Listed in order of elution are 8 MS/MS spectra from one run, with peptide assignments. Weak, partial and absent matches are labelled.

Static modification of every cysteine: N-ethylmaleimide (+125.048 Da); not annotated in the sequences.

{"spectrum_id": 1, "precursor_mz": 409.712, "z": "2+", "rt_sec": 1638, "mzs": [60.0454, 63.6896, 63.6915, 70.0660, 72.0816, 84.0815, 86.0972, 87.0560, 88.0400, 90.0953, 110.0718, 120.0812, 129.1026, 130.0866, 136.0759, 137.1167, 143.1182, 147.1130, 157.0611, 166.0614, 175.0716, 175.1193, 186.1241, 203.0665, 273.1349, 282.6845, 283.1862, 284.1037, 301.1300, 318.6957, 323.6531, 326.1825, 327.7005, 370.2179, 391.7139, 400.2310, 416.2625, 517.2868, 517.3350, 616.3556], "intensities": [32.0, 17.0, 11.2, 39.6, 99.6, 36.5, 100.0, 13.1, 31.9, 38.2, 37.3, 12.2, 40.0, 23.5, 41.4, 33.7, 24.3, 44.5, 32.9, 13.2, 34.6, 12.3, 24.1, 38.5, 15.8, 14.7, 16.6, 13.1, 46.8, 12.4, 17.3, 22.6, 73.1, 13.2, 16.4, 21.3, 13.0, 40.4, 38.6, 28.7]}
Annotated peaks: y(3)+ at 370.2179 | y(4)+ at 517.2868 | y(5)+ at 616.3556 | b(2)+ at 203.0665 | y(1)-H2O+ at 137.1167 | a(1)+ at 60.0454 | a(2)+ at 175.0716 | immonium V at 72.0816 | immonium N at 87.0560 | immonium D at 88.0400 | immonium F at 120.0812
Sequence: SDVFNTK(+8.01)
Confidence in the match: toss-up, 50%
Next best: -

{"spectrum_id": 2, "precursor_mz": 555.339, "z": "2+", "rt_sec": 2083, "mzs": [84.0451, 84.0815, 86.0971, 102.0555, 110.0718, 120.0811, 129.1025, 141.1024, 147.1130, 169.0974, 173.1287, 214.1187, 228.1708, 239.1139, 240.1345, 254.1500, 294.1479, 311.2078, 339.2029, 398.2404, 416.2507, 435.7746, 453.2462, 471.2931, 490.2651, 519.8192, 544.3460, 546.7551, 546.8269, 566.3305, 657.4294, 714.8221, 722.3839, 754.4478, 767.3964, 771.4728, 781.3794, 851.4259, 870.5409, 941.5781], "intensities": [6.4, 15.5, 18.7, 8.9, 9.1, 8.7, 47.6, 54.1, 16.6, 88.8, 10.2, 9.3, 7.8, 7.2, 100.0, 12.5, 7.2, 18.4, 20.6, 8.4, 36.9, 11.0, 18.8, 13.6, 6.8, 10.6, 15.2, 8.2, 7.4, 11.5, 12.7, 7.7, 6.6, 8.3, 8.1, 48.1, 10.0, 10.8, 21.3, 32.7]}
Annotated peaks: y(1)+ at 147.1130 | y(4)+ at 416.2507 | y(5)+ at 544.3460 | y(6)+ at 657.4294 | y(7)+ at 771.4728 | y(8)+ at 870.5409 | y(8)++ at 435.7746 | y(9)+ at 941.5781 | y(9)++ at 471.2931 | b(2)+ at 169.0974 | b(3)+ at 240.1345 | b(4)+ at 339.2029 | b(5)+ at 453.2462 | b(6)+ at 566.3305 | y(1)-H2O+ at 129.1025 | y(4)-H2O+ at 398.2404 | y(7)-NH3+ at 754.4478 | a(2)+ at 141.1024 | a(4)+ at 311.2078 | prec-NH3++ at 546.8269 | int. VN at 214.1187 | immonium K-NH3 at 84.0815 | immonium L/I at 86.0971
Sequence: (+26.02)-AAAVNIKPTAK
Confidence in the match: likely, 80%
Next best: -

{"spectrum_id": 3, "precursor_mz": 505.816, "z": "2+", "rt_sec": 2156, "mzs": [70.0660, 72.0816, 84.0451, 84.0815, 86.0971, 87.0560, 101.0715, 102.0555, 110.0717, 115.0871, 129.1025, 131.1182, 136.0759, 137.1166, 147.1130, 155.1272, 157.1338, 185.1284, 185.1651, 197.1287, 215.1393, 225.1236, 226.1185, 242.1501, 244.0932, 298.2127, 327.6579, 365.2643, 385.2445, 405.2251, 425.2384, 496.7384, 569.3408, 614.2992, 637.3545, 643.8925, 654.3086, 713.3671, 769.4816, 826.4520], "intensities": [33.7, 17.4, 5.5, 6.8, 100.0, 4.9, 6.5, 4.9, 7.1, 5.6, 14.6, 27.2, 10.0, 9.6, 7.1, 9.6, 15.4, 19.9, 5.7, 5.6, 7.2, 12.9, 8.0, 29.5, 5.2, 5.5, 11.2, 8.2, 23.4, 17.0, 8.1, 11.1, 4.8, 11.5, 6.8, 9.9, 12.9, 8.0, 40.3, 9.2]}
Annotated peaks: no ion series assigned
Sequence: unknown

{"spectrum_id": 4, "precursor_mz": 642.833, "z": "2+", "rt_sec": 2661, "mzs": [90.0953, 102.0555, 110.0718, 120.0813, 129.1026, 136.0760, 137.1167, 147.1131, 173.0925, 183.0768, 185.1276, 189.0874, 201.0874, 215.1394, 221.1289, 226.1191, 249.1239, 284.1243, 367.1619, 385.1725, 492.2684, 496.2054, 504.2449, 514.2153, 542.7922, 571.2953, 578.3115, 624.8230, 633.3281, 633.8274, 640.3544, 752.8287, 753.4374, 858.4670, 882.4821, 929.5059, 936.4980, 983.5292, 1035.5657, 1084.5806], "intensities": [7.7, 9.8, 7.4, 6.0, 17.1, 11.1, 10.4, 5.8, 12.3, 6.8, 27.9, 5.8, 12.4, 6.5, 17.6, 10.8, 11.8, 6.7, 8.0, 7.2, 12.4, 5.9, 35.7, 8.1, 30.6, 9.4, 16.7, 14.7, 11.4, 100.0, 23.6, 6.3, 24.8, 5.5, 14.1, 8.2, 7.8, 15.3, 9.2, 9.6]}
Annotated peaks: y(1)+ at 185.1276 | y(4)+ at 504.2449 | y(5)+ at 640.3544 | y(6)+ at 753.4374 | y(7)+ at 882.4821 | y(8)+ at 983.5292 | y(8)++ at 492.2684 | y(9)+ at 1084.5806 | y(9)++ at 542.7922 | y(10)++ at 578.3115 | b(2)+ at 201.0874 | b(2)-H2O+ at 183.0768 | b(3)-H2O+ at 284.1243 | b(4)-H2O+ at 385.1725 | b(5)-H2O+ at 514.2153 | a(1)+ at 102.0555 | a(2)+ at 173.0925 | prec-H2O++ at 633.8274 | immonium F at 120.0813
Sequence: EATTELK(+8.01)GFDR(+10.01)
Confidence in the match: near certain, 99%
Next best: -
Theoretical neutral mass: 1283.6476 Da; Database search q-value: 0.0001

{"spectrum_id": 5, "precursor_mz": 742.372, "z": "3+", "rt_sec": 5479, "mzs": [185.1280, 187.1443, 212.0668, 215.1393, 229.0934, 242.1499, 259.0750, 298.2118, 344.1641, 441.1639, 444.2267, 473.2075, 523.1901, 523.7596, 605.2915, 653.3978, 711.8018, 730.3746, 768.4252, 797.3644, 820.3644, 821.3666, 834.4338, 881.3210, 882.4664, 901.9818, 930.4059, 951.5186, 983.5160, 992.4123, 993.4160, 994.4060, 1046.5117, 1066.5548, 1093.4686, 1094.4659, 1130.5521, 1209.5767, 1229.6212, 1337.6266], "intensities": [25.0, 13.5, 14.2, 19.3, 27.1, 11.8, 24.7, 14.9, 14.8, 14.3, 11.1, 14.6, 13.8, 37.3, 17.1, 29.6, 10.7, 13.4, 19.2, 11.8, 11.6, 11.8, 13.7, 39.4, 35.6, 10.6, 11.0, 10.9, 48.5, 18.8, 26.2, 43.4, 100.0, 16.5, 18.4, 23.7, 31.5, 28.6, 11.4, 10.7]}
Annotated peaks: y(8)+ at 834.4338 | y(10)+ at 1046.5117 | y(10)++ at 523.7596 | y(11)+ at 1209.5767 | y(11)++ at 605.2915 | y(12)+ at 1337.6266 | b(2)+ at 229.0934 | b(2)-NH3+ at 212.0668 | int. ALI at 298.2118
Sequence: NNSFQALIQYPDANSAQHAK(+8.01)
Confidence in the match: very likely, 90%
Next best: -
Theoretical neutral mass: 2224.0752 Da; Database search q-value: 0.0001; Taxon: Drosophila melanogaster

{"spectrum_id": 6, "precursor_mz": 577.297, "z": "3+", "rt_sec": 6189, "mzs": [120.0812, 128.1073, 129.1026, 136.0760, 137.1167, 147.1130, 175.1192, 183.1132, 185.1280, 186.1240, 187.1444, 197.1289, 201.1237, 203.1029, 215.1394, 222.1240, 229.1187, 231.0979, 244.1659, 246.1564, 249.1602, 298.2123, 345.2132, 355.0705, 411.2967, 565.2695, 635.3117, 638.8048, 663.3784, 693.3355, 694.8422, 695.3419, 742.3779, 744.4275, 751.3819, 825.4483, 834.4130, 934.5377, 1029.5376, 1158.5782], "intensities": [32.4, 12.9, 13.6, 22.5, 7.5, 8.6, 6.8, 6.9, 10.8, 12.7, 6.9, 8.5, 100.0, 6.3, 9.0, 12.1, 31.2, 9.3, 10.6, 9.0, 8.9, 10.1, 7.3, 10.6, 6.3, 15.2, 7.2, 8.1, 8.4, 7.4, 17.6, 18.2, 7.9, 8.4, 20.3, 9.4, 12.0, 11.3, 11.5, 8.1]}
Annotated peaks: y(1)+ at 147.1130 | y(2)+ at 244.1659 | y(3)+ at 345.2132 | y(7)+ at 825.4483 | y(9)+ at 1029.5376 | y(10)+ at 1158.5782 | y(12)++ at 694.8422 | y(13)++ at 751.3819 | b(2)+ at 229.1187 | b(12)++ at 693.3355 | y(1)-H2O+ at 129.1026 | y(11)-H2O++ at 635.3117 | y(13)-H2O++ at 742.3779 | a(2)+ at 201.1237 | int. LT-CO at 187.1444 | int. LT-H2O at 197.1289 | int. TE-CO at 203.1029 | int. LT at 215.1394 | int. TE at 231.0979 | immonium F at 120.0812 | y(12)++ isotope at 695.3419
Sequence: DILTEQ(+0.98)GFTEIHTPK
Confidence in the match: near certain, 98%
Next best: -
Theoretical neutral mass: 1728.8570 Da; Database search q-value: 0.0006; Taxon: Drosophila melanogaster

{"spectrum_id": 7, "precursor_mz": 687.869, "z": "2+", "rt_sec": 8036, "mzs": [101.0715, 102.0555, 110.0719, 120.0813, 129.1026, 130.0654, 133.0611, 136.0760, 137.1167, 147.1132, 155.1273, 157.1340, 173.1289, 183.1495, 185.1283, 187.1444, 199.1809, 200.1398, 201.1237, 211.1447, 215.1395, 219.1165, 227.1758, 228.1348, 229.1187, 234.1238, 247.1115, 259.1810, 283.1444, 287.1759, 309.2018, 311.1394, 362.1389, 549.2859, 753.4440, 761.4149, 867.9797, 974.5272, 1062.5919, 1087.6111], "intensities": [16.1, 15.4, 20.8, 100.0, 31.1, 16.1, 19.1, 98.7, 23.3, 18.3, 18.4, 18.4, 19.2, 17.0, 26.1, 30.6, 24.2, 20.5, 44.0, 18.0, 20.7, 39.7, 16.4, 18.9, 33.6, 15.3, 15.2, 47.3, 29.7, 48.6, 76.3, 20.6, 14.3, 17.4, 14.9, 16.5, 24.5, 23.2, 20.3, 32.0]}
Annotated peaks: y(1)+ at 155.1273 | y(3)+ at 309.2018 | y(7)+ at 753.4440 | b(2)+ at 247.1115 | b(3)+ at 362.1389 | y(1)-H2O+ at 137.1167 | a(2)+ at 219.1165 | immonium F at 120.0813
Sequence: M(+15.99)VDFLLTMVPGK(+8.01)
Confidence in the match: toss-up, 50%
Next best: -

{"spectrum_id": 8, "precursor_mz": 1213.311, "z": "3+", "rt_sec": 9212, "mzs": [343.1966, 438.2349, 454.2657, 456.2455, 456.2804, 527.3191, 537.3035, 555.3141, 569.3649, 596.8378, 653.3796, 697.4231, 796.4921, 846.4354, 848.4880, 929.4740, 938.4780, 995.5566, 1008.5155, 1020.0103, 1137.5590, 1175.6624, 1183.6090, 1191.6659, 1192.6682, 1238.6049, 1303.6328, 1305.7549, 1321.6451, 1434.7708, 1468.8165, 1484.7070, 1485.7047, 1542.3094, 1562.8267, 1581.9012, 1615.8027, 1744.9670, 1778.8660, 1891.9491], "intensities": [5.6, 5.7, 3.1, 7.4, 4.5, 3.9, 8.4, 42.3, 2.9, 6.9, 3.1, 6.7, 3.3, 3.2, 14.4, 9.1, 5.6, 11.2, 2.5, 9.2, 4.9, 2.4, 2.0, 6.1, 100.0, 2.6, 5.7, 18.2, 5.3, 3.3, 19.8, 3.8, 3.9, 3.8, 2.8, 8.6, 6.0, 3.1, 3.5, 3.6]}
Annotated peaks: y(3)+ at 343.1966 | y(4)+ at 456.2804 | y(5)+ at 569.3649 | y(7)+ at 697.4231 | y(8)+ at 796.4921 | y(12)+ at 1192.6682 | y(12)++ at 596.8378 | y(13)+ at 1305.7549 | y(13)++ at 653.3796 | y(14)+ at 1468.8165 | y(15)+ at 1581.9012 | y(16)+ at 1744.9670 | y(28)++ at 1542.3094 | b(5)+ at 456.2455 | b(6)+ at 555.3141 | b(9)+ at 848.4880 | b(10)+ at 995.5566 | b(14)+ at 1434.7708 | b(15)+ at 1562.8267 | b(5)-H2O+ at 438.2349 | b(6)-H2O+ at 537.3035 | a(6)+ at 527.3191 | int. PASVV at 454.2657
Sequence: TPASVVPPVFPNDLQETTYLYIPNNAVGAIIGTR(+10.01)
Confidence in the match: very likely, 90%
Next best: -
Theoretical neutral mass: 3636.9067 Da; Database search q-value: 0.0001; Taxon: Drosophila melanogaster

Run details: Material from Drosophila melanogaster was analysed. Sample details: strain: S2R+; material: cells; silac mix: Hakai knockdown (heavy) vs lacZ control knockdown (light), forward. Proteins were subjected to digestion with trypsin. Instrument = Q Exactive Plus; fragmentation = HCD.